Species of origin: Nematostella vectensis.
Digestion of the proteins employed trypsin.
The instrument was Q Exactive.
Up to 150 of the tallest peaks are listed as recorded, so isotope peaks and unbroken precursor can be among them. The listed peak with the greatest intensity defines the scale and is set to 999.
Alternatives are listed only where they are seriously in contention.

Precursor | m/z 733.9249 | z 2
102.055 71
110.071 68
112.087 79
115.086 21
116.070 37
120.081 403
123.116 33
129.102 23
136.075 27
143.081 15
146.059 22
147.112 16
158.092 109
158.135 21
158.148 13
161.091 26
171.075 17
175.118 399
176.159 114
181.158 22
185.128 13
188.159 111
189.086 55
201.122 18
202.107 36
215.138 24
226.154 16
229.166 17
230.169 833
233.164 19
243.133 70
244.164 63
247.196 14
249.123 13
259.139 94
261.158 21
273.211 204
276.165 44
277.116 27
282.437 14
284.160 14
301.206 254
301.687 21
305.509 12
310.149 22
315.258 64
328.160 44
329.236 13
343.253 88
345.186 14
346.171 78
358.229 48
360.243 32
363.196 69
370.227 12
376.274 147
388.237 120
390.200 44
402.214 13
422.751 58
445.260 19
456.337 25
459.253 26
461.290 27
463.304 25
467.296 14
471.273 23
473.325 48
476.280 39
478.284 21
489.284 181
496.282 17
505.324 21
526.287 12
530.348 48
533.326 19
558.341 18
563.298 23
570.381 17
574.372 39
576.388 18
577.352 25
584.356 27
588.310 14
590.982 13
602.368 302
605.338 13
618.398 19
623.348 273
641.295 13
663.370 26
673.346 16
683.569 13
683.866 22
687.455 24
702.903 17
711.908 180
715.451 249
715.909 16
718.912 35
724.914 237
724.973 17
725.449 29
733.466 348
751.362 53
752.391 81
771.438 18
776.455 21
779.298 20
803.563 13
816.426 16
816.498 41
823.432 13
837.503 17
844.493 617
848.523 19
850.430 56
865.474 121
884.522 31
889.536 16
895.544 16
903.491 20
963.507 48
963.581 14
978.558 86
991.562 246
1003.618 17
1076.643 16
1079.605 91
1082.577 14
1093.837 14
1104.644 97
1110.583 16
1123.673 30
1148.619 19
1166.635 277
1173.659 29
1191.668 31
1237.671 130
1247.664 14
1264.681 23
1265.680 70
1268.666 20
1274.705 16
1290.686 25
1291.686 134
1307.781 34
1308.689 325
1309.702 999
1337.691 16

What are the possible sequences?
{"[+229.1629]-ASTILEFLSTR": "firm"}

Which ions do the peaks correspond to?
175.118 y1
276.165 y2
363.196 y3
476.280 y4
623.348 y5
752.391 y6
865.474 y7
978.558 y8
1079.605 y9
1166.635 y10
301.206 b1
388.237 b2
489.284 b3
602.368 b4
715.451 b5
844.493 b6
991.562 b7
1104.644 b8
1191.668 b9
158.092 y1-NH3
259.139 y2-NH3
345.186 y3-H2O
346.171 y3-NH3
459.253 y4-NH3
605.338 y5-H2O
1148.619 y10-H2O
370.227 b2-H2O
471.273 b3-H2O
584.356 b4-H2O
1173.659 b9-H2O
1274.705 b10-H2O
273.211 a1
360.243 a2
461.290 a3
574.372 a4
687.455 a5
816.498 a6
1076.643 a8
724.914 prec-H2O²⁺
161.091 ST-CO internal
171.075 ST-H2O internal
189.086 ST internal
201.122 LS internal
215.138 TI internal
233.164 FL-CO internal
243.133 LE internal
249.123 EF-CO internal
261.158 FL internal
277.116 EF internal
390.200 LEF internal
102.055 E immonium
112.087 R-NH3 immonium
120.081 F immonium
230.169 cleaved tag